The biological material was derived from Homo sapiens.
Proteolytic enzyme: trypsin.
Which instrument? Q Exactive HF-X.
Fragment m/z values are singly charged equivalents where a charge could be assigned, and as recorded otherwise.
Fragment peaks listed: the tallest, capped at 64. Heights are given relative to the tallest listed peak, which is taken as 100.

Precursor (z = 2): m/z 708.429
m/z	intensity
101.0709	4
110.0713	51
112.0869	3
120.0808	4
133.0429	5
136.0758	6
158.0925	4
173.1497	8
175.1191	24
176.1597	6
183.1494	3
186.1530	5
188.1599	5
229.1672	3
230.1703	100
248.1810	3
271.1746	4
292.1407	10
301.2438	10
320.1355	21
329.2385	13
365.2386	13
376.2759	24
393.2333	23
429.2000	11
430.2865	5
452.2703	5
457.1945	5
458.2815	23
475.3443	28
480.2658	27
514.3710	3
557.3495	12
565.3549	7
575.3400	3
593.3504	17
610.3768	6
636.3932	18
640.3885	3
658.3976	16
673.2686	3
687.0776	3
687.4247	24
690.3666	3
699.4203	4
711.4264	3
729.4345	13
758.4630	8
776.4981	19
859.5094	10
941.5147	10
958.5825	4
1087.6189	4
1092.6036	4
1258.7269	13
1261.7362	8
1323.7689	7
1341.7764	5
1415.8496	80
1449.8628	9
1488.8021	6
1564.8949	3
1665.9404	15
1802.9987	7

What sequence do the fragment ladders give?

The precursor m/z of 708.429 at charge 2+ translates to a neutral mass of 1414.843 Da.

y series, C-terminal residue first, counted from water plus a proton (19.018):
y1 376.2759: +357.2581 = K(+229.16)
y2 475.3443: +99.0684 = V
y4 687.4247: +212.0804 = maybe D + P; order not shown
y5 758.4630: +71.0383 = A
y6 859.5094: +101.0464 = T
y7 958.5825: +99.0731 = V
y8 1087.6189: +129.0364 = E
Beyond the last y ion, up to the whole peptide (MH+): 328.23 = V with the terminal +229.16

b ions: N-terminus first, starting mass one proton (1.007):
b1 329.2385: +328.2312 = V with the terminal +229.16
b2 458.2815: +129.0430 = E
b3 557.3495: +99.0680 = V
b4 658.3976: +101.0481 = T
b5 729.4345: +71.0369 = A
b7 941.5147: +212.0802 = maybe D + P; order not shown
Last b ion to MH+ minus water: 456.33 = maybe K(+229.16) + V; order not shown

So far the sequence reads [+229.1629]-VEVTA<gap 212.0802>VK[+229.1629], with masses in place of the unread parts.

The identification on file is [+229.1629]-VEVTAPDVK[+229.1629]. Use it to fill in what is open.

- PD: calculated 212.080, observed 212.0802
Its calculated mass is 1414.844 Da, and the precursor gives 1414.843.

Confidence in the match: 99%
Peak identities: 230.17 (cleaved tag); 301.24 (a(1)); 329.24 (b(1)); 376.28 (y(1)); 430.29 (a(2)); 458.28 (b(2)); 475.34 (y(2)); 557.35 (b(3)); 640.39 (b(4)-H2O); 658.40 (b(4)); 687.42 (y(4)); 699.42 (parent-H2O++); 711.43 (b(5)-H2O); 729.43 (b(5)); 758.46 (y(5)); 859.51 (y(6)); 941.51 (b(7)); 958.58 (y(7)); 1087.62 (y(8)); 1415.85 (parent)